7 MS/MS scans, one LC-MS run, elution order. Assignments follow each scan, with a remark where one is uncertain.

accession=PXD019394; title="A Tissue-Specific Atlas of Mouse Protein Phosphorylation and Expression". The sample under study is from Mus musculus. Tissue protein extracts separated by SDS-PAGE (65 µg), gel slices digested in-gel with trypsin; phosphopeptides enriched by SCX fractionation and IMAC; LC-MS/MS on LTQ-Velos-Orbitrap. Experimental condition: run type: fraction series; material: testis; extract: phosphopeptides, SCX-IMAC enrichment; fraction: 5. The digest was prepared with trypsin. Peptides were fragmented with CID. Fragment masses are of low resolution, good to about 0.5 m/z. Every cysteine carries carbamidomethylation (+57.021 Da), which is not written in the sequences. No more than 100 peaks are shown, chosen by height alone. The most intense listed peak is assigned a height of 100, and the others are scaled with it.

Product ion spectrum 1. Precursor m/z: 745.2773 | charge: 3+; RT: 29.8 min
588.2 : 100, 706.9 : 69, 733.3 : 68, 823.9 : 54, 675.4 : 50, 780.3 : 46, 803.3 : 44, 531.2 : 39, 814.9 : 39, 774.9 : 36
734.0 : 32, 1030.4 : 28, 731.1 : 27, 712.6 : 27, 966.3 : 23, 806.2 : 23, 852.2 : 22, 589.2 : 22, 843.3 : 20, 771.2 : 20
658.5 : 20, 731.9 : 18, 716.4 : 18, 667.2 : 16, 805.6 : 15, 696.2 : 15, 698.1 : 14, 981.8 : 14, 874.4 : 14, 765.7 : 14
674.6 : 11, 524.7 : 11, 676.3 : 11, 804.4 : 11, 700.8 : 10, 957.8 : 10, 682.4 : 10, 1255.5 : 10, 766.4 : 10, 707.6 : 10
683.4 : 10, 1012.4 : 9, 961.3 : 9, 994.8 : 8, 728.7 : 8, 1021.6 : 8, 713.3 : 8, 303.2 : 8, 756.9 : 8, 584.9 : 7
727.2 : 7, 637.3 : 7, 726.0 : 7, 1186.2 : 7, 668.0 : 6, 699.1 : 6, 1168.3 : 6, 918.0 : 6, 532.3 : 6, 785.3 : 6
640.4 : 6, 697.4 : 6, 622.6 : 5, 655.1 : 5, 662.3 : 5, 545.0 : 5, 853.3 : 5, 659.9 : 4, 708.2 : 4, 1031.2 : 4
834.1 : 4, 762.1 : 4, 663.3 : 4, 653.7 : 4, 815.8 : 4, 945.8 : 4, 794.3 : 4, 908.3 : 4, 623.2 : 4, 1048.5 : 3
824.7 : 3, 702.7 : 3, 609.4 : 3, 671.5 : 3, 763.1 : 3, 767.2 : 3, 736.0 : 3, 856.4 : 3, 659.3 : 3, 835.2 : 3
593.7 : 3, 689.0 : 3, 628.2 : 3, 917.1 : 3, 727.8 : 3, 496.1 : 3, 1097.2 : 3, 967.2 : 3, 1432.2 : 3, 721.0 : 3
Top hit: RYS(+79.97)GDSDS(+79.97)SASSAQSGPMGAR
ID confidence: 0.35
Other contenders: RYS(+79.97)GDS(+79.97)DSSASSAQSGPMGAR (0.20); RYSGDS(+79.97)DS(+79.97)SASSAQSGPMGAR (0.10); RYS(+79.97)GDSDSS(+79.97)ASSAQSGPMGAR (0.10)
The fragments leave the site open.
Fragment ions (top candidate): 531.2 y5, 588.2 y6, 675.4 y7, 803.3 y8, 961.3 y10, 1048.5 y11, 524.7 y11^2, 1186.2 b10, 593.7 b10^2, 637.3 b11^2, 716.4 b13^2, 780.3 b14^2, 823.9 b15^2, 966.3 b18^2, 994.8 b19^2, 785.3 y8-H2O, 856.4 y9-H2O, 1168.3 b10-H2O, 545.0 b10-H3PO4^2, 667.2 b13-H3PO4^2, 771.2 b14-H2O^2, 774.9 b15-H3PO4^2, 814.9 b15-H2O^2, 945.8 b19-H3PO4^2, 981.8 b20-H3PO4^2, 843.3 b16-H2O^2 or b7-H2O, 852.2 b16^2 or b17-H3PO4^2, 874.4 y9 or y18^2, 712.6 precursor-H3PO4^3, 532.3 y5 M+1, 589.2 y6 M+1, 676.3 y7 M+1, 804.4 y8 M+1

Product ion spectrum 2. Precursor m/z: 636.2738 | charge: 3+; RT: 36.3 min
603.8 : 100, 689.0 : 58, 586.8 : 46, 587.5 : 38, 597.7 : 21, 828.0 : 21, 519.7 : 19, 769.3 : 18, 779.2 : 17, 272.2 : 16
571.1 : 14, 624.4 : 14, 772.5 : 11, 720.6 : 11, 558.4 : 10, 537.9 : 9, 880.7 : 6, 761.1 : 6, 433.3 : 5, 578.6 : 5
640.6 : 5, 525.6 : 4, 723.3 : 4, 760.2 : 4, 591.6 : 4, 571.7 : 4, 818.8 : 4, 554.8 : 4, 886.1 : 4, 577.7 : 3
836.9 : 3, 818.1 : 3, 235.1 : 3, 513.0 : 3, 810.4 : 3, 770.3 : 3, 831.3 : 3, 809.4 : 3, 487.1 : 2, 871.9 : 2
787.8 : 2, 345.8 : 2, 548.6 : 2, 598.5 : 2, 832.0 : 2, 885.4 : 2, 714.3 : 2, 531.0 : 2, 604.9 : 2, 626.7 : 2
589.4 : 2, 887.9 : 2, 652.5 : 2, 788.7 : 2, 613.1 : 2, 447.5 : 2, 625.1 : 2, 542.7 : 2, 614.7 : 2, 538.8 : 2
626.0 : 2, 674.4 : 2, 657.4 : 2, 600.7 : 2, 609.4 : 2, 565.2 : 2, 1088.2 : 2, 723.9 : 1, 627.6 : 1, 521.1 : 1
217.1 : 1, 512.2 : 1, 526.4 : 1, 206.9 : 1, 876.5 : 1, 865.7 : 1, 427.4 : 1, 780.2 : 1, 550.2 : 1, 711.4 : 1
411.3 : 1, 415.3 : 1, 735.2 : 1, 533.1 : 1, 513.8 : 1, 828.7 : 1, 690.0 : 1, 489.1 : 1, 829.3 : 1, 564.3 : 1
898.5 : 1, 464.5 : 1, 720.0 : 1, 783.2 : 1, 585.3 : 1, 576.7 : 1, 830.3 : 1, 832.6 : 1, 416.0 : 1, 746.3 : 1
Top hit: FSES(+79.97)PPSALQTSRS(+79.97)PR
ID confidence: 0.90
Other contenders: FSES(+79.97)PPSALQTS(+79.97)RSPR (0.05)
The fragments leave the site open.
Error: -1.4 ppm | Cleavages seen: 5 of 15 | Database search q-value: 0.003
Fragment ions (top candidate): 272.2 y2, 689.0 y12^2, 772.5 y13^2, 836.9 y14^2, 558.4 y14^3, 587.5 y15^3, 235.1 b2, 531.0 b4, 723.3 y13-H3PO4^2, 787.8 y14-H3PO4^2, 828.0 y14-H2O^2, 714.3 b7-H3PO4, 769.3 b14-H3PO4^2, 818.1 b15-H3PO4^2, 603.8 precursor-H3PO4^3

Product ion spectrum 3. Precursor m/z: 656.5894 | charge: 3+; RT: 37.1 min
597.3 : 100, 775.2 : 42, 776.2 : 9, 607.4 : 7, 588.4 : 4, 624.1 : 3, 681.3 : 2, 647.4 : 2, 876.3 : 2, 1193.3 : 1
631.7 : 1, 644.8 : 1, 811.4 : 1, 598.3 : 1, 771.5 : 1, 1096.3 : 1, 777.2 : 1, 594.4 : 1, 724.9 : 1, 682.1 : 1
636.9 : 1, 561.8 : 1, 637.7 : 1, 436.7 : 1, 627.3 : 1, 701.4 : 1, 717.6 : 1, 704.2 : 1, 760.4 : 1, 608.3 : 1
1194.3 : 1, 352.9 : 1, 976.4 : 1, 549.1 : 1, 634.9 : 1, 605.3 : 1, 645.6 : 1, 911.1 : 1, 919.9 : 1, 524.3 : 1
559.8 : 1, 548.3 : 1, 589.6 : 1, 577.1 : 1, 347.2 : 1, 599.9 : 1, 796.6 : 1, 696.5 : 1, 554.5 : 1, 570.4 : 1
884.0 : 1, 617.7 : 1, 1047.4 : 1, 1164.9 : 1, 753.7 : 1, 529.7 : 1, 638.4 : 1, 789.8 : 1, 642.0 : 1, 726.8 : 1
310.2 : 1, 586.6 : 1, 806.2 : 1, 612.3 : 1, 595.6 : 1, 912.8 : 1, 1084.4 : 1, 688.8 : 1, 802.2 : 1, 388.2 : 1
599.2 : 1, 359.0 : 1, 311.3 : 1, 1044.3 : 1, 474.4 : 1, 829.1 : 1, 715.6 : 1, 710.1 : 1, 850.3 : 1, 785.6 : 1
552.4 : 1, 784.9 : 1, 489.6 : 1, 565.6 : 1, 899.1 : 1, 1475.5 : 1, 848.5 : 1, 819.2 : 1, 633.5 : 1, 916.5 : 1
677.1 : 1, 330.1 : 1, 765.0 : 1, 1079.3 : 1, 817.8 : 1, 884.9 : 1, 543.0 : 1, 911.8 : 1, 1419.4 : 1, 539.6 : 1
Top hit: (-17.03)-QRS(+79.97)GDPAPPDS(+79.97)PSWEAK
ID confidence: 0.50
Other contenders: (-17.03)-QRS(+79.97)GDPAPPDSPS(+79.97)WEAK (0.10)
The fragments leave the site open.
Fragment ions (top candidate): 597.3 y10^2, 607.4 b5, 775.2 b7, 588.4 y10-H2O^2, 608.3 b5 M+1, 776.2 b7 M+1

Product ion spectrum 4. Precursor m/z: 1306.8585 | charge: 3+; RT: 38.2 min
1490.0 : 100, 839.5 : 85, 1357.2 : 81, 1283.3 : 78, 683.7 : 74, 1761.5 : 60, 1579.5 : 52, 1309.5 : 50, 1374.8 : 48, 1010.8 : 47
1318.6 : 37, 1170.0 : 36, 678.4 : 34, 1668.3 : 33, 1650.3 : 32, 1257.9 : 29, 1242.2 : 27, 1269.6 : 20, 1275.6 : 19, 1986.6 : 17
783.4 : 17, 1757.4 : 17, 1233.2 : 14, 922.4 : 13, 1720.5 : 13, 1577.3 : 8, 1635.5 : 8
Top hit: (-17.03)-QADVADQQTTELPAENGETENQS(+79.97)PASEEEKEAKS(+79.97)D
ID confidence: 0.25
Other contenders: (-17.03)-QADVADQQTTELPAENGETENQS(+79.97)PAS(+79.97)EEEKEAKSD (0.20); (-17.03)-QADVADQQTTELPAENGET(+79.97)ENQS(+79.97)PASEEEKEAKSD (0.05)
The fragments leave the site open.
Fragment ions (top candidate): 783.4 y13^2, 1170.0 y20^2, 1318.6 y23^2, 1374.8 y24^2, 1490.0 y26^2, 1668.3 y29^2, 1761.5 y31^2, 1283.3 b12, 1010.8 y17-H2O^2, 1269.6 y23-H3PO4^2 or y22^2, 1309.5 b24^2 or y23-H2O^2

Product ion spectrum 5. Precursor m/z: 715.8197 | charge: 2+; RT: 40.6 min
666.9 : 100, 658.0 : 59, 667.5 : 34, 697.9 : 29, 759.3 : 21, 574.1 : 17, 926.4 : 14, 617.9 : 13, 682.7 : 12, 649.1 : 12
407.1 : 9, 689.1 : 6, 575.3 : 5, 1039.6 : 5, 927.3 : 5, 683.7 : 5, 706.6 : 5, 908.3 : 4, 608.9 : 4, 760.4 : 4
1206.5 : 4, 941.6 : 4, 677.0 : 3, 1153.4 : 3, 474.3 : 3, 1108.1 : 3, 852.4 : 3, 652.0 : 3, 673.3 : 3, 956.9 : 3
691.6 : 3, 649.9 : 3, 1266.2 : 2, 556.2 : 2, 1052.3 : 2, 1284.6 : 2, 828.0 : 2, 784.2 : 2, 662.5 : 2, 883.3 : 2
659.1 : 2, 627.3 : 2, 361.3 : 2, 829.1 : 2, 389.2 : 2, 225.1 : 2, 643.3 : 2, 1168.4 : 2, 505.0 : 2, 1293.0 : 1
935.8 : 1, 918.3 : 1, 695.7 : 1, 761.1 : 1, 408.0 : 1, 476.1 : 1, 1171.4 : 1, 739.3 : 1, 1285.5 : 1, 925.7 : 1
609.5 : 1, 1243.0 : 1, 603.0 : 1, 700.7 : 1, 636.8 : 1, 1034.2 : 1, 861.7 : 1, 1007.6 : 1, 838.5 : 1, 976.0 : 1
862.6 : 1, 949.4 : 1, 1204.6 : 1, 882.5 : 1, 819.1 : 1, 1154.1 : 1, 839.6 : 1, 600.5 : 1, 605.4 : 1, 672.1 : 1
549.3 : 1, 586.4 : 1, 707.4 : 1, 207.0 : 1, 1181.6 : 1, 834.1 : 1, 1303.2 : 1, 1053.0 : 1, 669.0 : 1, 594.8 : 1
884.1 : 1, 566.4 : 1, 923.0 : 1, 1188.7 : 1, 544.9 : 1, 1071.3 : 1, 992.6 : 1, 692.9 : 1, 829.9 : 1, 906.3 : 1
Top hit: HSS(+79.97)IS(+79.97)PSTLTLK
ID confidence: 0.90
Other contenders: HS(+79.97)SIS(+79.97)PSTLTLK (0.10)
The fragments leave the site open.
Error: -0.5 ppm | Cleavages seen: 7 of 11
Fragment ions (top candidate): 474.3 y4, 575.3 y5, 759.3 y7, 926.4 y8, 1039.6 y9, 1206.5 y10, 1284.6 b11, 941.6 y9-H3PO4, 407.1 b4-H3PO4, 574.1 b5-H3PO4, 1052.3 b9-H2O, 1153.4 b10-H2O, 666.9 precursor-H3PO4^2, 408.0 b4-H3PO4 M+1, 760.4 y7 M+1, 927.3 y8 M+1, 1285.5 b11 M+1

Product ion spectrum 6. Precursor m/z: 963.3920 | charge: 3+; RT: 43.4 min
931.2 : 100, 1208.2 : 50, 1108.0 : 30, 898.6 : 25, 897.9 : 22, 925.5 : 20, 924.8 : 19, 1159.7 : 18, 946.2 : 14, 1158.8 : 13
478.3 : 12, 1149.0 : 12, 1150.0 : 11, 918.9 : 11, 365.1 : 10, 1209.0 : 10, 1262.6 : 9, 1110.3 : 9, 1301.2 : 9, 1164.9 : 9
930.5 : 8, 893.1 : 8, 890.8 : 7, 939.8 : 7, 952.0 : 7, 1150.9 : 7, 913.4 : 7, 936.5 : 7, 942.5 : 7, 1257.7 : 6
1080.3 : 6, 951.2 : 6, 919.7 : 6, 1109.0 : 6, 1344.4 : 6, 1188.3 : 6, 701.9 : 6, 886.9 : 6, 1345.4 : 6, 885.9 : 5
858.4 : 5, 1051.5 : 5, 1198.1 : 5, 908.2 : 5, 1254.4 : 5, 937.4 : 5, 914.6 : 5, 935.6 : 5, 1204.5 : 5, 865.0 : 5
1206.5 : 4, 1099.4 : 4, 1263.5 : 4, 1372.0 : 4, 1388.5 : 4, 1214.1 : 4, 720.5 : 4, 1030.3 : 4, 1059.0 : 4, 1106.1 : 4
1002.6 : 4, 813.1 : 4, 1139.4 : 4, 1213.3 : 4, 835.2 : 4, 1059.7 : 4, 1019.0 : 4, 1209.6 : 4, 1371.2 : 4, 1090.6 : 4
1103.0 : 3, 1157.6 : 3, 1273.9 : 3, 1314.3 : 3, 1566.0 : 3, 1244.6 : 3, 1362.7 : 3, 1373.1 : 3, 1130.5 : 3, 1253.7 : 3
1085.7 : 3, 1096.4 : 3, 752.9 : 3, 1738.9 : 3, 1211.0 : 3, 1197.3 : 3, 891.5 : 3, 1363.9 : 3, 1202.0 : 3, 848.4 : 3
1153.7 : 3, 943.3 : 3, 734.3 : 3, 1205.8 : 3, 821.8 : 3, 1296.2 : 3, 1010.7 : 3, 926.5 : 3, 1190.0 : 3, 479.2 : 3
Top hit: LSSSVSLGNNHEYDS(+79.97)S(+79.97)DTDEIIAM(+15.99)K
ID confidence: 0.70
Other contenders: LSSSVSLGNNHEY(+79.97)DS(+79.97)SDTDEIIAM(+15.99)K (0.15); LSSSVSLGNNHEY(+79.97)DSS(+79.97)DTDEIIAM(+15.99)K (0.10)
The fragments leave the site open.
Fragment ions (top candidate): 365.1 y3, 478.3 y4, 720.5 y6, 936.5 y8, 1051.5 y9, 1108.0 y18^2, 1164.9 y19^2, 1208.2 y20^2, 1257.7 y21^2, 1301.2 y22^2, 1096.4 b11, 1262.6 b22^2, 701.9 y12-H3PO4^2, 1059.0 y18-H3PO4^2, 931.2 precursor-H3PO4^3, 479.2 y4 M+1, 937.4 y8 M+1

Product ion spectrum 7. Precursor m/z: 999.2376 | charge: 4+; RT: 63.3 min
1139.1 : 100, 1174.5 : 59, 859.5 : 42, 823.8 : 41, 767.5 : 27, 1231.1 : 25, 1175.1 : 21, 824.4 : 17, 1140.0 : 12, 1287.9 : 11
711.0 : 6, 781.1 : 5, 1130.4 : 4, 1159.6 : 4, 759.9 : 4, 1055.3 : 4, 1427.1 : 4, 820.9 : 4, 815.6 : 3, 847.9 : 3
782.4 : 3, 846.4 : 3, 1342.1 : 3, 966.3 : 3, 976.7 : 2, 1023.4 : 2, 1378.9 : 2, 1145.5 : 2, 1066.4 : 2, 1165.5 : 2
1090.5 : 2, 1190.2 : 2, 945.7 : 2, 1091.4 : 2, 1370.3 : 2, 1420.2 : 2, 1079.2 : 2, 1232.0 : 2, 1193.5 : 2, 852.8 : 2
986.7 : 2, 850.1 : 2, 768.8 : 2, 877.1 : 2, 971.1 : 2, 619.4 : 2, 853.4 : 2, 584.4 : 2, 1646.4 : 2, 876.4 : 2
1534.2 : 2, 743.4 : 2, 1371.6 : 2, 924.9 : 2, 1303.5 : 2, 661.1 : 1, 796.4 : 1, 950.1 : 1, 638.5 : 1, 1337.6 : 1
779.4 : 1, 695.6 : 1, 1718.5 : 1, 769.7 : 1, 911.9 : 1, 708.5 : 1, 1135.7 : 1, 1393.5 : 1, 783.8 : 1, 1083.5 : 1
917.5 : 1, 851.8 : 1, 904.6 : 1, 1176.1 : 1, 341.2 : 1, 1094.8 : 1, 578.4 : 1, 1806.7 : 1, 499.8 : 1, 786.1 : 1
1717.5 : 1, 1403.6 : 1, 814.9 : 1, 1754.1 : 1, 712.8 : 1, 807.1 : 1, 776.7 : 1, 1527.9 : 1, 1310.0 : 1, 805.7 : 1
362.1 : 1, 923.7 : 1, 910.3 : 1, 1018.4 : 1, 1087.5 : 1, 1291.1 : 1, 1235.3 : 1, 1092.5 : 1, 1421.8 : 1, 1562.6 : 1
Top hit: SPAELEPEPELEVLLAPVEEAGDADEGTVTRPLS(+79.97)PTR
ID confidence: 0.70
Other contenders: SPAELEPEPELEVLLAPVEEAGDADEGTVTRPLSPT(+79.97)R (0.05); SPAELEPEPELEVLLAPVEEAGDADEGT(+79.97)VTRPLSPTR (0.05); SPAELEPEPELEVLLAPVEEAGDADEGTVT(+79.97)RPLSPTR (0.05)
The fragments leave the site open.
Fragment ions (top candidate): 847.9 y15^2, 976.7 y18^2, 1139.1 y21^2, 759.9 y21^3, 1174.5 y22^2, 1231.1 y23^2, 1287.9 y24^2, 767.5 b14^2, 823.8 b15^2, 1165.5 y22-H2O^2, 859.5 b16^2 or y25-H3PO4^3